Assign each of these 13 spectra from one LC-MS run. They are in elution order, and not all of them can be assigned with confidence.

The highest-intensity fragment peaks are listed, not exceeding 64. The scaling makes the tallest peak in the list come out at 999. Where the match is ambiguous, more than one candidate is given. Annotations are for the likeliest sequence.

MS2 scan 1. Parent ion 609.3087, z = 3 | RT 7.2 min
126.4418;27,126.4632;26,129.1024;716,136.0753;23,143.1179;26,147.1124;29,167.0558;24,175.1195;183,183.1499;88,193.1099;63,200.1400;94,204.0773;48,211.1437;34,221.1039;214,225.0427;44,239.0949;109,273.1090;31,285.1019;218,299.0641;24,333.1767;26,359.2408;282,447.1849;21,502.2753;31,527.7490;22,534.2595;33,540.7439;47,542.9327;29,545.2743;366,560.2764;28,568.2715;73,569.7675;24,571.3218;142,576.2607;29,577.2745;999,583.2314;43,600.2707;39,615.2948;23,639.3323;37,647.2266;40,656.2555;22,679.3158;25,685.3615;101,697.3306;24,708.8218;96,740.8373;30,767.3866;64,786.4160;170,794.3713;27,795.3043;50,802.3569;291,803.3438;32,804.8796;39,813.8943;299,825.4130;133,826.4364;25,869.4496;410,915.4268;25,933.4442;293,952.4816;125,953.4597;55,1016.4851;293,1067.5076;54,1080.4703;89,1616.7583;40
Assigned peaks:
147.11  y1 +K
333.18  y3 +GE
576.26  y5 +NE
802.36  y7 +PQ(deam)
1067.51  y9 +HK
534.26  y9(2+)
708.82  y12(2+) +SFD
813.89  y14(2+) +PL
542.93  y14(3+)
200.14  b2 +AK
129.10  y1-18
804.88  y14-18(2+)
Peptide matches:
- AKPLSFDHKPQ(deam)NEGEK (prob. 75%)
- AKPLSFDHKPQN(deam)EGEK (prob. 5%)
These differ only in where the modification sits.

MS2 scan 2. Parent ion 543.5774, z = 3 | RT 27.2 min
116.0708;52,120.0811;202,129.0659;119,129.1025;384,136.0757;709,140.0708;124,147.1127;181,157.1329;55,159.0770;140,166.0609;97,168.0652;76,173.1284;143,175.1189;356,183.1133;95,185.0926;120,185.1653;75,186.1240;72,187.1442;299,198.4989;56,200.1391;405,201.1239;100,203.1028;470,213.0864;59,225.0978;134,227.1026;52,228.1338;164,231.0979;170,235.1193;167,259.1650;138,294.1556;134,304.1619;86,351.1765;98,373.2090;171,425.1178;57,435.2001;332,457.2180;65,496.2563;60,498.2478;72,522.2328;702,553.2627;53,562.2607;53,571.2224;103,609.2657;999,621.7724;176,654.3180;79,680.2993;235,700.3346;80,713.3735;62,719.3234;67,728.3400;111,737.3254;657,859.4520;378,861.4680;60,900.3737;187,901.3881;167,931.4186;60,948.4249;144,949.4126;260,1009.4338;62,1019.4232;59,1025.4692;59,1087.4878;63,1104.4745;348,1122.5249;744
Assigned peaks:
175.12  y1 +R
304.16  y2 +E
435.20  y3 +M
522.23  y4 +S
609.27  y5 +S
680.30  y6 +A
737.33  y7 +G
900.37  y8 +Y
1104.47  y10 +GF
231.10  b2 +TE
728.34  b7
948.42  b9 +YG
719.32  y7-18
213.09  b2-18
203.10  a2
129.07  internal GA
159.08  internal AS
294.16  internal GVH
351.18  internal GVHG
120.08  imm(F)
136.08  imm(Y)
Peptide matches:
- TEGVHGFYGASSMER at M+1 (prob. 99%)
Mods: none | Elemental formula: C69H102N20O24S | Monoisotopic mass: 1626.7097 Da | Bonds covered: 10 of 14

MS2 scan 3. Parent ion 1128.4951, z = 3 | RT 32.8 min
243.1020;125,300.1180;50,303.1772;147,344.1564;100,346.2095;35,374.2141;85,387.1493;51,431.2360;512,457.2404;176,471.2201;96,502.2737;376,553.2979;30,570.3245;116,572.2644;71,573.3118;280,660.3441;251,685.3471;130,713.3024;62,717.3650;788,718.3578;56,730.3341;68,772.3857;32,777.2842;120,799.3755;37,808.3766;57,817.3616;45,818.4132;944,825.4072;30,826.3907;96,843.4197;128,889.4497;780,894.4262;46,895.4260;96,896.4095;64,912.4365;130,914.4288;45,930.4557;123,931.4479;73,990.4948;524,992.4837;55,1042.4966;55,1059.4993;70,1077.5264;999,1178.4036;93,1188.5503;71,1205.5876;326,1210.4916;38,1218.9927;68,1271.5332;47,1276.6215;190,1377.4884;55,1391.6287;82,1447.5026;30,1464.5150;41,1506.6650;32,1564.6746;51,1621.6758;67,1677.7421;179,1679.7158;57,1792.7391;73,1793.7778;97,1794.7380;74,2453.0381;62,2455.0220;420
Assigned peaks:
303.18  y2 +QR
374.21  y3 +A
431.24  y4 +G
502.27  y5 +A
573.31  y6 +A
660.34  y7 +S
717.37  y8 +G
818.41  y9 +T
889.45  y10 +A
990.49  y11 +T
1077.53  y12 +S
1205.59  y13 +Q
1276.62  y14 +A
1506.67  y16 +DD
1677.74  y19 +GGG
457.24  b4
570.32  b5 +L
685.35  b6 +D
772.39  b7 +S
843.42  b8 +A
930.46  b9 +S
1188.55  y13-17
1218.99  y27-17(2+)
553.30  b5-17
825.41  b8-18
826.39  b8-17
912.44  b9-18
300.12  internal PSD
344.16  internal TNQ
387.15  internal SPSD
471.22  internal NQLD
Peptide matches:
- ITNQLDSASPSDSSSTN(deam)GGGDDAQSTATGSAAGAQR (prob. 85%)
Mods: deamidation on N17 | Elemental formula: C130H211N43O63 | Monoisotopic mass: 3382.4629 Da | Bonds covered: 21 of 35

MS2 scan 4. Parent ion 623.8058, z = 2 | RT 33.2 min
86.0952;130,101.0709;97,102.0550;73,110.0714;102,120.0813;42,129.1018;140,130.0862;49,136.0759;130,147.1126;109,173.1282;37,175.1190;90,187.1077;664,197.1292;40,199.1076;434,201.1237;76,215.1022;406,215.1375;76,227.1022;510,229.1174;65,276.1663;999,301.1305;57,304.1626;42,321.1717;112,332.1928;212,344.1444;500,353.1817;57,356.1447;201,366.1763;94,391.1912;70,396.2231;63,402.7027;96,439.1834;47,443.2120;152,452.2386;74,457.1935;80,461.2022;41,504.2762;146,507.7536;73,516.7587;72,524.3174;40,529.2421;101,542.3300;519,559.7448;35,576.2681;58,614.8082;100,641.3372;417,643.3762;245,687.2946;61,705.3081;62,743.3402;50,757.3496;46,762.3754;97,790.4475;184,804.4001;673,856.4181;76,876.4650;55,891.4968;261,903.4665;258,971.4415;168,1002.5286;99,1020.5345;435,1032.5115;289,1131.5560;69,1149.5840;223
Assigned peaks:
175.12  y1 +R
276.17  y2 +T
391.19  y3 +D
504.28  y4 +L
641.34  y5 +H
321.17  y5(2+)
804.40  y6 +Y
402.70  y6(2+)
903.47  y7 +V
452.24  y7(2+)
1032.51  y8 +E
516.76  y8(2+)
215.10  b2 +DV
344.14  b3 +E
443.21  b4 +V
743.34  b6 +YH
856.42  b7 +L
971.44  b8 +D
507.75  y8-18(2+)
187.11  a2
201.12  internal VE-28
229.12  internal VE
301.13  internal YH
366.18  internal HLD
529.24  internal EVYH
86.10  imm(L/I)
102.06  imm(E)
110.07  imm(H)
136.08  imm(Y)
Peptide matches:
- DVEVYHLDTR (prob. 99%)
Mods: none | Elemental formula: C54H83N15O19 | Monoisotopic mass: 1245.5990 Da | Bonds covered: 8 of 9

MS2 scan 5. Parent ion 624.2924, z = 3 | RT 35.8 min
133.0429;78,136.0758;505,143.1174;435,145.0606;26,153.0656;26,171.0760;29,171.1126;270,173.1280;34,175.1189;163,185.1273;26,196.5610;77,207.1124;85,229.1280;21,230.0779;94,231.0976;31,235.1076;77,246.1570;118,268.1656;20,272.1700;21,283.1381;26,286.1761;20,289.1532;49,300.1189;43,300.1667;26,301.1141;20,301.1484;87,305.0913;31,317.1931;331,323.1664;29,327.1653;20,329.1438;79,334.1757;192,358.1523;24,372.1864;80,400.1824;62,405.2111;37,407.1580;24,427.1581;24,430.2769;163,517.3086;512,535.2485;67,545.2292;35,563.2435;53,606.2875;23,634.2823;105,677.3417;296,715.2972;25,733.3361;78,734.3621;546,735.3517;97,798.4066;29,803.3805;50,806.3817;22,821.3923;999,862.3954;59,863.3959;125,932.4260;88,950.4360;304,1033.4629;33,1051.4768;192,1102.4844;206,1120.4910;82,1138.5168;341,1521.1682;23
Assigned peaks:
175.12  y1 +R
246.16  y2 +A
317.19  y3 +A
430.28  y4 +I
517.31  y5 +S
677.34  y6 +C(cam)
734.36  y7 +G
821.39  y8 +S
950.44  y9 +E
1051.48  y10 +T
1138.52  y11 +S
171.11  b2 +AV
334.18  b3 +Y
405.21  b4 +A
634.28  b7 +N(deam)GG
229.13  y2-17
300.17  y3-17
803.38  y8-18
932.43  y9-18
143.12  a2
606.29  a7
145.06  internal SG
185.13  internal IA
207.11  internal YA-28
230.08  internal N(deam)GG
231.10  internal TE
235.11  internal YA
301.11  internal AN(deam)GG
301.15  internal GGVS
305.09  internal SGC(cam)
329.14  internal N(deam)GGV
407.16  internal YAN(deam)G
133.04  imm(C(cam))
136.08  imm(Y)
Peptide matches:
- AVYAN(deam)GGVSTESGC(cam)SIAAR (prob. 90%)
Mods: deamidation on N5 and carbamidomethylation on C14 | Elemental formula: C76H123N23O30S | Monoisotopic mass: 1869.8527 Da | Bonds covered: 15 of 18

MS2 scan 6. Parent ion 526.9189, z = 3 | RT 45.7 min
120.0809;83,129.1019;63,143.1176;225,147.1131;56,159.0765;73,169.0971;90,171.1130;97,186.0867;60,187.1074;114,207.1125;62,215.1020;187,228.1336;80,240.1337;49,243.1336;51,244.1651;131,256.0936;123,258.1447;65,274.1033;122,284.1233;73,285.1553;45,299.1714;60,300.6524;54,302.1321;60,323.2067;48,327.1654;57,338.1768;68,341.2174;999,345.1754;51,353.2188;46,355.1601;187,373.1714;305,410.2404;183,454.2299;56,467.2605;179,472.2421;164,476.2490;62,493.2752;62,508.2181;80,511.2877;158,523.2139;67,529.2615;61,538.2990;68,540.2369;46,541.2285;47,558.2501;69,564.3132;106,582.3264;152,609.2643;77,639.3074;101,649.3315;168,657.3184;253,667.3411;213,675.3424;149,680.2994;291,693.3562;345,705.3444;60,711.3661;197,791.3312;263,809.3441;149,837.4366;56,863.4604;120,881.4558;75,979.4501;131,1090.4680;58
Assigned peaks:
147.11  y1 +K
244.17  y2 +P
341.22  y3 +P
171.11  y3(2+)
508.22  y4 +S(ph)
609.26  y5 +T
680.30  y6 +A
809.34  y7 +E
979.45  y9 +GL
639.31  y12(2+) +AVQ
215.10  b2 +VD
302.13  b3 +S
373.17  b4 +A
472.24  b5 +V
657.32  b7 +QG
129.10  y1-18
323.21  y3-18
410.24  y4-98
511.29  y5-98
582.33  y6-98
711.37  y7-98
791.33  y7-18
1090.47  y10-17
284.12  b3-18
355.16  b4-18
454.23  b5-18
187.11  a2
345.18  a4
159.08  internal SA
186.09  internal QG
228.13  internal VQ
240.13  internal SAV-18
243.13  internal LE
256.09  internal DSA-18
258.14  internal SAV
274.10  internal DSA
285.16  internal VQG
299.17  internal AVQ
Peptide matches:
- VDSAVQGLEATS(ph)PPK (prob. 99%)
Mods: phosphorylation on S12 | Elemental formula: C64H108N17O27P | Monoisotopic mass: 1577.7338 Da | Bonds covered: 13 of 14

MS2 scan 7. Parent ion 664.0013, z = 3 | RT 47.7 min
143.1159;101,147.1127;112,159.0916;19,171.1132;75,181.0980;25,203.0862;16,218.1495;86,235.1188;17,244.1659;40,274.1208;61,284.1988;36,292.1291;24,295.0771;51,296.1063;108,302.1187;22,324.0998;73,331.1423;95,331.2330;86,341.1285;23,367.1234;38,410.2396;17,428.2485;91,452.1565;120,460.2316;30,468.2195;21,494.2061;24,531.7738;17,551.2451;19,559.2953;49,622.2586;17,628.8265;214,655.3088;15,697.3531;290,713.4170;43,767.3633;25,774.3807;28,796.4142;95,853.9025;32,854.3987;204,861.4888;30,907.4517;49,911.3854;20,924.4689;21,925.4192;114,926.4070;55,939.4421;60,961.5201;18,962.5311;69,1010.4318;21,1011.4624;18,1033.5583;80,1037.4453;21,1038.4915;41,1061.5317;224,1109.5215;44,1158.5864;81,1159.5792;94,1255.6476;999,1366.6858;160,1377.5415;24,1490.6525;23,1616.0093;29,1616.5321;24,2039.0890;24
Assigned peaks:
147.11  y1 +K
218.15  y2 +A
331.23  y3 +L
697.35  y7
796.41  y8 +V
924.47  y9 +Q
1061.53  y10 +H
1158.59  y11 +P
1255.65  y12 +P
853.90  y15(2+) +C(cam)YQ
171.11  b2 +LG
284.20  b3 +I
428.25  y4-18
907.45  y9-17
1366.69  y13-17
143.12  a2
235.12  internal PH
274.12  internal IC(cam)
292.13  internal YQ
296.11  internal C(cam)Y-28
324.10  internal C(cam)Y
331.14  internal GIC(cam)
367.12  internal PN(-nh3)GD
452.16  internal C(cam)YQ
460.23  internal QPPH
494.21  internal GIC(cam)Y
551.25  internal PN(-nh3)GDLA
559.30  internal PPHQV
Peptide matches:
- LGIC(cam)YQPPHQVPN(-nh3)GDLAK (prob. 70%)

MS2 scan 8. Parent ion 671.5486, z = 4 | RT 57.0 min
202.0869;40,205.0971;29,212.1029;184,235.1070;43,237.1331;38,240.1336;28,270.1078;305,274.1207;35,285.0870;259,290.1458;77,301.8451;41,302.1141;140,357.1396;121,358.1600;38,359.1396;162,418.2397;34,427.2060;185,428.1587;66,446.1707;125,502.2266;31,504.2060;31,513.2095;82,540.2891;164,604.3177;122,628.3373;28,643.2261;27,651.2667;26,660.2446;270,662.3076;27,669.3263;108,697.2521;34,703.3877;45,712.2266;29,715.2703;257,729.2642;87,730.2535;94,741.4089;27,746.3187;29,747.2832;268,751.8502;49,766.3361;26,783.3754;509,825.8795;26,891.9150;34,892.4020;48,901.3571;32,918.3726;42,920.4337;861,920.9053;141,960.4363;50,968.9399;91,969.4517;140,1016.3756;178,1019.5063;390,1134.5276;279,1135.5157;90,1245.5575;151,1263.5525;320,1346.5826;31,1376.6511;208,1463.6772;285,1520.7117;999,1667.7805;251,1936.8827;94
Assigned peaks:
290.15  y2 +DR
427.21  y3 +H
540.29  y4 +I
669.33  y5 +E
783.38  y6 +N
920.43  y7 +H
1019.51  y8 +V
1134.53  y9 +D
1376.65  y11 +LE
1463.68  y12 +S
1520.71  y13 +G
1667.78  y14 +F
891.92  y15(2+) +D
1936.88  y17 +PG
968.94  y17(2+)
302.11  b2 +WD
513.21  b4 +PN
660.24  b5 +M(ox)
747.28  b6 +S
901.36  b8 +PG
1016.38  b9 +D
205.10  y3-18(2+)
1245.56  y10-18
751.85  y13-18(2+)
825.88  y14-17(2+)
960.44  y17-17(2+)
643.23  b5-17
729.26  b6-18
730.25  b6-17
274.12  a2
212.10  internal PN
237.13  internal VH
270.11  internal PGD
357.14  internal SPGD
358.16  internal LED
359.14  internal PNM(ox)
446.17  internal PNM(ox)S
Peptide matches:
- WDPNM(ox)SPGDFGSLEDVHNEIHDR (prob. 90%)
Mods: oxidation on M5 | Elemental formula: C114H163N33O41S | Monoisotopic mass: 2682.1405 Da | Bonds covered: 17 of 22

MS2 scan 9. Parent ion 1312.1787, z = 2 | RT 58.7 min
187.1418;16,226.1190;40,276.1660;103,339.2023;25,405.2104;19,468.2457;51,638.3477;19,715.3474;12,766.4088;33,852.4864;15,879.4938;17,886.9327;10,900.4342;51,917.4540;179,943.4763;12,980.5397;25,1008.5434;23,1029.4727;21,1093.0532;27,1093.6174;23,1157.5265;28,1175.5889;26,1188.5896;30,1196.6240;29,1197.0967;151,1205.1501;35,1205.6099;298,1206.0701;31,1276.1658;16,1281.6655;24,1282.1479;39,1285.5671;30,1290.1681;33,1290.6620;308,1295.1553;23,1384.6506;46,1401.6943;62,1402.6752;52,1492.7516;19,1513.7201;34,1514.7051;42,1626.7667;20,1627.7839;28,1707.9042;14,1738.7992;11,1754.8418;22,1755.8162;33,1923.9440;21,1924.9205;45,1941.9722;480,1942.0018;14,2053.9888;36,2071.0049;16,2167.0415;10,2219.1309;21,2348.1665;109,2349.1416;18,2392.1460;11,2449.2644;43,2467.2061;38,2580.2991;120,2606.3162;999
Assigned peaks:
276.17  y2 +TR
405.21  y3 +E
917.45  y8
1401.69  y12
1941.97  y17
2071.00  y18 +E
852.49  b8
980.54  b9 +Q
1093.62  b10 +I
2219.13  b20
2348.17  b21 +E
2449.26  b22 +T
715.35  y6-17
900.43  y8-17
1029.47  y9-17
1157.53  y10-17
1285.57  y11-17
1384.65  y12-17
1513.72  y13-17
1626.77  y14-17
1754.84  y15-17
1923.94  y17-18
1924.92  y17-17
2053.99  y18-17
2167.04  y19-17
2392.15  y21-17
187.14  a2
339.20  internal IPQ
468.25  internal PQLE
638.35  internal PQLEGL
1627.78  y14-17 13C
Peptide matches:
- TIPQLEGLQIEVQQEGQGNRETR (prob. 90%)
Mods: none | Elemental formula: C109H183N35O40 | Monoisotopic mass: 2622.3362 Da | Bonds covered: 10 of 22

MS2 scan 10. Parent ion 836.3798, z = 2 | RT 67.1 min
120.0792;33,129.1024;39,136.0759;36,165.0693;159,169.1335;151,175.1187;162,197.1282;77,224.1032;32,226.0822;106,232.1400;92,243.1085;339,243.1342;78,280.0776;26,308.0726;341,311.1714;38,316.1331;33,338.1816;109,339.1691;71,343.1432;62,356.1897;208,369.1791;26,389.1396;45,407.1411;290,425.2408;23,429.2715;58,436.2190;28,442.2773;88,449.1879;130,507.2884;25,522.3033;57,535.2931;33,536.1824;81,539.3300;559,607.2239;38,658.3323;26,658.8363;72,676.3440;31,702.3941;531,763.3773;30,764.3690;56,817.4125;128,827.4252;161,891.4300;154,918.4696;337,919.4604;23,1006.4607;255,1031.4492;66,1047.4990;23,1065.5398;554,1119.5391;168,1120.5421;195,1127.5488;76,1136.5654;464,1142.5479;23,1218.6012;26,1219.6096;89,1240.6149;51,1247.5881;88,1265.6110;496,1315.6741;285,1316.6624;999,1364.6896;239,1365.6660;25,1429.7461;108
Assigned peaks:
175.12  y1 +R
232.14  y2 +G
442.28  y4 +PL
539.33  y5 +P
702.39  y6 +Y
817.41  y7 +D
918.47  y8 +T
1065.54  y9 +F
1136.57  y10 +A
1265.61  y11 +E
1364.69  y12 +V
308.07  b2 +M(ox)C(cam)
407.14  b3 +V
536.18  b4 +E
607.22  b5 +A
522.30  y5-17
1119.54  y10-17
1247.59  y11-18
343.14  b3-64
280.08  a2
120.08  imm(F)
136.08  imm(Y)
1120.54  y10-17 13C
Peptide matches:
- M(ox)C(cam)VEAFTDYPPLGR (prob. 99%)
Mods: oxidation on M1 and carbamidomethylation on C2 | Elemental formula: C73H110N18O23S2 | Monoisotopic mass: 1670.7433 Da | Bonds covered: 11 of 13

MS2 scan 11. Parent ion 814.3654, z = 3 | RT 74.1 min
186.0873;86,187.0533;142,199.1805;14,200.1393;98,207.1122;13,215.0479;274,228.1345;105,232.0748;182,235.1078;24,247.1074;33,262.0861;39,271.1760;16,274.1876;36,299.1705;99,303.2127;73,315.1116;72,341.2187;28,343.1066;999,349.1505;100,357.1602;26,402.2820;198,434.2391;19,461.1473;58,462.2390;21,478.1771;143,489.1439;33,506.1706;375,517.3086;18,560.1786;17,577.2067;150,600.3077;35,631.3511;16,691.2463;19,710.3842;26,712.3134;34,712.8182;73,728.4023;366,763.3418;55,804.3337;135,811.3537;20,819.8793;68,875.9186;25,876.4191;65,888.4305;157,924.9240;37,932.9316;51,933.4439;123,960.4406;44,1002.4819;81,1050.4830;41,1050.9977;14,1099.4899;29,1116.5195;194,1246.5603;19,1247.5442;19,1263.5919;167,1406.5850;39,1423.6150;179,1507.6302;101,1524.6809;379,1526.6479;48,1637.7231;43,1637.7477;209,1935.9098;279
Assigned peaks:
303.21  y2 +RK
402.28  y3 +V
517.31  y4 +D
631.35  y5 +N
728.40  y6 +P
888.43  y7 +C(cam)
1002.48  y8 +N
1116.52  y9 +N
1263.59  y10 +F
1423.62  y11 +C(cam)
712.31  y11(2+)
1524.68  y12 +T
1637.75  y13 +I
875.92  y14(2+) +I
932.93  y15(2+) +N
1935.91  y16 +A
215.05  b2 +C(pyrocam)A
343.11  b3 +Q
506.17  b4 +Y
577.21  b5 +A
691.25  b6 +N
804.33  b7 +I
1099.49  y9-17
1246.56  y10-17
1406.59  y11-17
1507.63  y12-17
489.14  b4-17
560.18  b5-17
187.05  a2
315.11  a3
478.18  a4
186.09  internal AN
200.14  internal NI-28
207.11  internal YA-28
228.13  internal NI
235.11  internal YA
262.09  internal TC(cam)
299.17  internal ANI
341.22  internal NII
349.15  internal YAN
Peptide matches:
- C(pyrocam)AQYANIITC(cam)FNNC(cam)PNDVRK (prob. 75%)

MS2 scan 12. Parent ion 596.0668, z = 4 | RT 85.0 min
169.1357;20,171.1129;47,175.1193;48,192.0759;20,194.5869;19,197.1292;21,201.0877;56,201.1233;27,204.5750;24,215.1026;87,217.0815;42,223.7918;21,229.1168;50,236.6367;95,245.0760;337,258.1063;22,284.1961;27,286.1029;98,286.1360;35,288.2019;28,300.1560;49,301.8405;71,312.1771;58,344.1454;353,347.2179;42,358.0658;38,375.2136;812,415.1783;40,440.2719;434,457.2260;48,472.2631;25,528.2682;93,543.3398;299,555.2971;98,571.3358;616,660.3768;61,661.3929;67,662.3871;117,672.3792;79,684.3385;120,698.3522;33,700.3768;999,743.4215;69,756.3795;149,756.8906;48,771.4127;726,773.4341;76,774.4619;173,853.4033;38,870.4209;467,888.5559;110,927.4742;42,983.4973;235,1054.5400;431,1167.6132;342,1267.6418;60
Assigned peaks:
440.27  y3 +HRK
555.30  y4 +D
684.34  y5 +E
870.42  y6 +W
983.50  y7 +L
1054.54  y8 +A
1167.61  y9 +I
375.21  b3 +RFA
472.26  b4 +P
236.64  b4(2+)
571.34  b5 +V
700.38  b6 +E
771.41  b7 +A
853.40  y6-17
347.22  a3
543.34  a5
672.38  a6
743.42  a7
171.11  internal AV
197.13  internal PV
201.09  internal EA
201.12  internal VE-28
215.10  internal VD
217.08  internal DE-28
229.12  internal VE
245.08  internal DE
284.20  internal VIA
300.16  internal VEA
344.15  internal VDE
415.18  internal EAVD
457.23  internal DEVI
Peptide matches:
- RFAPVEAVDEVIALWEDHRK at M+1 (prob. 99%)
Mods: none | Elemental formula: C108H166N30O31 | Monoisotopic mass: 2379.2335 Da | Bonds covered: 12 of 19

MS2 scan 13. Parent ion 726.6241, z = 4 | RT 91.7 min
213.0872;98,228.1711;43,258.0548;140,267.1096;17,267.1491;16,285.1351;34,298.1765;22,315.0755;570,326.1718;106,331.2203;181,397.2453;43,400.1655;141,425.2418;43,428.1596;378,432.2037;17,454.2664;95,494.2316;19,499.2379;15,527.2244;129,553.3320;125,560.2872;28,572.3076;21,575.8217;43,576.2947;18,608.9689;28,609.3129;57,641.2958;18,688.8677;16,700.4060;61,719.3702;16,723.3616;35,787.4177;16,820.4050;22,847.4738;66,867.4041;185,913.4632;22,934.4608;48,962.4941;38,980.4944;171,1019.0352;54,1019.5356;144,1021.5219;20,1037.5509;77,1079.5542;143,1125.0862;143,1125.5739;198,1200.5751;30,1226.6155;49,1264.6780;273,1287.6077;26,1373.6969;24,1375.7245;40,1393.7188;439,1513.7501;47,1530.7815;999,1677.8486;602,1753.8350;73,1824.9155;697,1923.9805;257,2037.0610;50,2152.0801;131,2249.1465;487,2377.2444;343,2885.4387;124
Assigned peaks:
331.22  y2 +RR
1037.55  y8
575.82  y9(2+) +L
1264.68  y10 +N
1393.72  y11 +E
1530.78  y12 +H
1677.85  y13 +F
1824.92  y14 +F
608.97  y14(3+)
1923.98  y15 +V
962.49  y15(2+)
2037.06  y16 +I
1019.04  y16(2+)
2152.08  y17 +D
2249.15  y18 +P
1125.09  y18(2+)
2377.24  y19 +K
258.05  b2 +C(cam)N(-nh3)
315.08  b3 +G
428.16  b4 +L
527.22  b5 +V
867.40  b8 +KPD
980.49  b9 +I
1079.55  b10 +V
1226.62  b11 +F
1373.70  b12 +F
820.41  b14(2+) +HE
1753.84  b15 +N
576.29  y4-17
723.36  y5-17
1019.54  y8-18
1375.72  y11-18
1513.75  y12-17
400.17  a4
213.09  internal PD
228.17  internal VK
267.11  internal HE
285.14  internal FH
298.18  internal LPS
326.17  internal PDI
425.24  internal PDIV
432.20  internal FFH
454.27  internal KPDI
494.23  internal HENL
572.31  internal PDIVF
Peptide matches:
- C(cam)N(-nh3)GLVKPDIVFFHENLPSLFFDRR (prob. 75%)

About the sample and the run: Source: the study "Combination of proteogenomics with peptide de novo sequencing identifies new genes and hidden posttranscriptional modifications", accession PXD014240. The biological source of the sample is Sordaria macrospora. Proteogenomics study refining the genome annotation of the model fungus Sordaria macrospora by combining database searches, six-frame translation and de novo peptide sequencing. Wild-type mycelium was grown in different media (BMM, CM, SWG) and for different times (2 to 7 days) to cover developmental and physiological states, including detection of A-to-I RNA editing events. Experimental condition: strain: R19027 (wild type); genotype: wild type; genome: PRJNA391581; material: mycelium; time: 7 days; medium: BMM liquid medium; method: trypsin digestion, pH 8. Proteolysis: trypsin.